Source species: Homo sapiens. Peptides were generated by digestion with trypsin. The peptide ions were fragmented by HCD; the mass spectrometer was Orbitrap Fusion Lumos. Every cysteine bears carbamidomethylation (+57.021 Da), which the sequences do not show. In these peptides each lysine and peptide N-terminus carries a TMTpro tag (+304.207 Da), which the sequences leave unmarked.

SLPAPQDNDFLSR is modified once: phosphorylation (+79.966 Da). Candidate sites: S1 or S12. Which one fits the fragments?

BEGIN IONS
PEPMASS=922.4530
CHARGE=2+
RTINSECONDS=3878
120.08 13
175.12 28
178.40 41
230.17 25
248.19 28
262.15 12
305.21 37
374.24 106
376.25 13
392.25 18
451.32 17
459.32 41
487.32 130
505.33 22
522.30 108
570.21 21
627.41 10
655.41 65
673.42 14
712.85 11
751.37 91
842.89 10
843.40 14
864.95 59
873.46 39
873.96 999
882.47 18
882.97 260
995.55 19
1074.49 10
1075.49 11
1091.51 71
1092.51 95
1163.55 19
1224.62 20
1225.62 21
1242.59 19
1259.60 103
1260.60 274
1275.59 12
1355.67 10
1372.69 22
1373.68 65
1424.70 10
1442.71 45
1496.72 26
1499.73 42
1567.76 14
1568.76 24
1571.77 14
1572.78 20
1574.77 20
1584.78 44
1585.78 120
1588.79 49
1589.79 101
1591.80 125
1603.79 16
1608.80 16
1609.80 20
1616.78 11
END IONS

Looking at y4 at 522.30, y6 at 751.37 and y11 at 1259.60, the match is with S1, not with S12. The answer is S1, corresponding to S[+79.9663]LPAPQDNDFLSR.

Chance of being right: 99%
Fragment assignments:
  120.08 imm F
  175.12 y1
  262.15 y2
  305.21 tag ion
  487.32 b2-H3PO4
  522.30 y4
  570.21 PQDND internal
  655.41 b4-H3PO4
  751.37 y6
  873.46 prec-H3PO4++
  995.55 b7-H3PO4
  1091.51 y9
  1092.51 y9 13C
  1224.62 b9-H3PO4
  1225.62 b9-H3PO4 13C
  1259.60 y11
  1372.69 y12